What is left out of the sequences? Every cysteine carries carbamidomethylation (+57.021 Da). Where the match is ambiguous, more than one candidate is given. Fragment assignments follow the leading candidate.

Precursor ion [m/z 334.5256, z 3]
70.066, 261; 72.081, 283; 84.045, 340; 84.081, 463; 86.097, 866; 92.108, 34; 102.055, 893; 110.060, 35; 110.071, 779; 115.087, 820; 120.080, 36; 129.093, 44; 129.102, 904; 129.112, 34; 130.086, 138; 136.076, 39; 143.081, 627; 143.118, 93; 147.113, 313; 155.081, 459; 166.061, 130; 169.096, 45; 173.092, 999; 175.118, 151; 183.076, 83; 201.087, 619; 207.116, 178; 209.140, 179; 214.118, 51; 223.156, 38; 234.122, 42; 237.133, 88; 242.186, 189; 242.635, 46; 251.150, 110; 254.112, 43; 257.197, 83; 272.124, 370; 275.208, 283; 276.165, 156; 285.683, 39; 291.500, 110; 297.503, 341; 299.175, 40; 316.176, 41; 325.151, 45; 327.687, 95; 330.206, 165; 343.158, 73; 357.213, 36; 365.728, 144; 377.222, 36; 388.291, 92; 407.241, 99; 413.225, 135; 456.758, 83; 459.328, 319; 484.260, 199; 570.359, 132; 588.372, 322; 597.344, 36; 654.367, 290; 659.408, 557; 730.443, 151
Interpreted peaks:
y1: 147.113
y2: 275.208
y3: 388.291
y4: 459.328
y5: 588.372
y6: 659.408
y6++: 330.206
y7: 730.443
y7++: 365.728
b2: 201.087
b3: 272.124
b4: 343.158
y1-H2O: 129.102
y1-NH3: 130.086
y2-H2O: 257.197
y5-H2O: 570.359
y5-H2O++: 285.683
y7-NH3++: 357.213
y9-H2O++: 456.758
b2-H2O: 183.076
b3-H2O: 254.112
b4-H2O: 325.151
a2: 173.092
int(AAA): 214.118
immonium E-H2O: 84.045
immonium K-NH3: 84.081
immonium L/I: 86.097
immonium E: 102.055
Best hit: AEAAAEALKK (confident, 99%)
PTMs: none
Molecular formula: C43H76N12O15
Matched intensity: 58%
Backbone bonds with an ion: 8 of 9
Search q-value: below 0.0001
Residues the ladder does not order: A1-E2

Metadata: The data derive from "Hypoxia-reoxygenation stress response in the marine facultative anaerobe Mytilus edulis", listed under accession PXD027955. organism=Mytilus edulis. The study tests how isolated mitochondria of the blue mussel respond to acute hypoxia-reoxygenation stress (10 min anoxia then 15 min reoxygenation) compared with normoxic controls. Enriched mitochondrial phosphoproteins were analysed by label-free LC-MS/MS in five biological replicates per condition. The sample: material: digestive gland mitochondria; extract: phosphoprotein enrichment; treatment: normoxic control. Proteolysis was carried out with trypsin. Run on Q Exactive.